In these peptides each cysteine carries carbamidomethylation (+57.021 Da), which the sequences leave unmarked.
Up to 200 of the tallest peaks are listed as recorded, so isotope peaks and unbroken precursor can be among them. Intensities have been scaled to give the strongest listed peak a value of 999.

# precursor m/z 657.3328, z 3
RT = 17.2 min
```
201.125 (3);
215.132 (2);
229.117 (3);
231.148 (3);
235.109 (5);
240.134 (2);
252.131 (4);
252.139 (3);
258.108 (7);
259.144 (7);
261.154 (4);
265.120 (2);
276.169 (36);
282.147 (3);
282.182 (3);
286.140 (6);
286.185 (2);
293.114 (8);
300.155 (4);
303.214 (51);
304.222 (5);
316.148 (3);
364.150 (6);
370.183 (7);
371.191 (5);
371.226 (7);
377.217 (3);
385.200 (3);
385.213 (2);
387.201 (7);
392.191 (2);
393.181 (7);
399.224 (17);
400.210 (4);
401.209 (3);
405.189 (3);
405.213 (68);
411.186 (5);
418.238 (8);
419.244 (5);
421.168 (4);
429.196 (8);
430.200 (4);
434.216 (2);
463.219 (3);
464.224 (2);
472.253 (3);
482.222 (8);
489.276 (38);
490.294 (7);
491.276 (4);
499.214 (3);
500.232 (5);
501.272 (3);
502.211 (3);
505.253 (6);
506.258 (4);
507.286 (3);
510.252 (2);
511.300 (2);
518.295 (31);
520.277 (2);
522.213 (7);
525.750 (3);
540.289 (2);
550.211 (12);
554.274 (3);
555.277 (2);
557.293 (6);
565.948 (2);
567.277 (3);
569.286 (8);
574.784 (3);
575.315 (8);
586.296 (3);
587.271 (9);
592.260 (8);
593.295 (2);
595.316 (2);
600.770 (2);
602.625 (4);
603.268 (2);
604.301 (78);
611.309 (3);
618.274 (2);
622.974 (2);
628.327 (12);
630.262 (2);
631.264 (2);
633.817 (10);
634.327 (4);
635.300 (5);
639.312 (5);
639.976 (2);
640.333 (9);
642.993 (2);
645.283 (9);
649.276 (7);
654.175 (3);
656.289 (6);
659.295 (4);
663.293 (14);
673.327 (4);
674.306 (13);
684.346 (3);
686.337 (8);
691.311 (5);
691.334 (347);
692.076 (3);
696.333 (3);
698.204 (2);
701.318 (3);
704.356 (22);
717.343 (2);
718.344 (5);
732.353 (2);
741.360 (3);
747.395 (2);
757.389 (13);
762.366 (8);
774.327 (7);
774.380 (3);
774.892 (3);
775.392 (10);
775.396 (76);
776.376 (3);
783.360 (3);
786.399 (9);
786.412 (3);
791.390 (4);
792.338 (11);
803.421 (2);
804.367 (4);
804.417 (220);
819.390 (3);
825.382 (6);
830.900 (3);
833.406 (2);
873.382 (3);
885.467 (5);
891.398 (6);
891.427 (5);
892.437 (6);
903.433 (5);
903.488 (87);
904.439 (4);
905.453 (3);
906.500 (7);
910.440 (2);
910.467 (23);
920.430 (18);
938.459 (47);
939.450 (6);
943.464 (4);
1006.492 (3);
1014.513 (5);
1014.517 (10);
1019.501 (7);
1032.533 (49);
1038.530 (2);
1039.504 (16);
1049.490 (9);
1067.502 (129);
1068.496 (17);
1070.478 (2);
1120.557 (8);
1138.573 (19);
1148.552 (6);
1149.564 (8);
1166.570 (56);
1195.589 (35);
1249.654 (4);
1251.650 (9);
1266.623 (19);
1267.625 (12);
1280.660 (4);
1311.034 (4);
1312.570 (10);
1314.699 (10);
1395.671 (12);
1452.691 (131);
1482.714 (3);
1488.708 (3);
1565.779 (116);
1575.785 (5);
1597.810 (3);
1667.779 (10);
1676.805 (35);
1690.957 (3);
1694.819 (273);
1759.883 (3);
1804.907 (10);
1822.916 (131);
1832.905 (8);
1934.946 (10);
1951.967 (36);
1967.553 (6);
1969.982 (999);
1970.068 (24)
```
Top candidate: FKELGEAYEVLSDADKR (confident)
Modifications: none; Molecular formula: C87H136N22O30; Monoisotopic mass: 1968.9793 Da; Precursor error: -1.4 ppm; Backbone bonds with an ion: 15 of 16; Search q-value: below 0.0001; Source protein: Chaperone protein DnaJ (dnaJ, B2UL09); Location: 47-63; Order not shown by the fragments: K16-R17
Identified fragments: 303.21 -> y2 | 418.24 -> y3 | 489.28 -> y4 | 604.30 -> y5 | 691.33 -> y6 | 804.42 -> y7 | 903.49 -> y8 | 1032.53 -> y9 | 1195.59 -> y10 | 1266.62 -> y11 | 633.82 -> y11²⁺ | 1395.67 -> y12 | 1452.69 -> y13 | 1565.78 -> y14 | 1694.82 -> y15 | 1822.92 -> y16 | 276.17 -> b2 | 405.21 -> b3 | 518.30 -> b4 | 575.32 -> b5 | 704.36 -> b6 | 775.40 -> b7 | 938.46 -> b8 | 1067.50 -> b9 | 1166.57 -> b10 | 640.33 -> b11²⁺ | 741.36 -> b13²⁺ | 1667.78 -> b15 | 286.19 -> y2-NH3 | 472.25 -> y4-NH3 | 586.30 -> y5-H2O | 587.27 -> y5-NH3 | 673.33 -> y6-H2O | 674.31 -> y6-NH3 | 786.41 -> y7-H2O | 1014.52 -> y9-H2O | 774.38 -> y14-H2O²⁺ | 1676.81 -> y15-H2O | 1804.91 -> y16-H2O | 259.14 -> b2-NH3 | 387.20 -> b3-H2O | 501.27 -> b4-NH3 | 757.39 -> b7-H2O | 1049.49 -> b9-H2O | 1148.55 -> b10-H2O | 574.78 -> b10-H2O²⁺ | 732.35 -> b13-H2O²⁺ | 825.38 -> b15-H2O²⁺ | 377.22 -> a3 | 910.47 -> a8 | 1039.50 -> a9 | 1138.57 -> a10 | 1969.98 -> precursor | 201.13 -> int(LS) | 229.12 -> int(EV) | 235.11 -> int(AY) | 258.11 -> int(GEA) | 265.12 -> int(YE-CO) | 293.11 -> int(YE) | 300.16 -> int(ELG) | 316.15 -> int(LSD) | 364.15 -> int(EAY) | 371.19 -> int(LGEA) | 371.23 -> int(KEL) | 421.17 -> int(GEAY) | 429.20 -> int(ELGE) | 463.22 -> int(AYEV) | 419.24 -> y3 M+1 | 430.20 -> int(ELGE) M+1 | 1149.56 -> b10-H2O M+1 | 1267.63 -> y11 M+1

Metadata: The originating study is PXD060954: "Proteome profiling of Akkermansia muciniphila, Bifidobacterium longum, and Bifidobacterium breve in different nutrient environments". Derived from Akkermansia muciniphila ATCC BAA-835. Recorded for this sample: strain: ATCC BAA-835; treatment: monoculture; medium: BHI base medium; material: cell pellet; time: 24 h. Peptides were produced with trypsin as the protease. Source instrument: timsTOF Pro.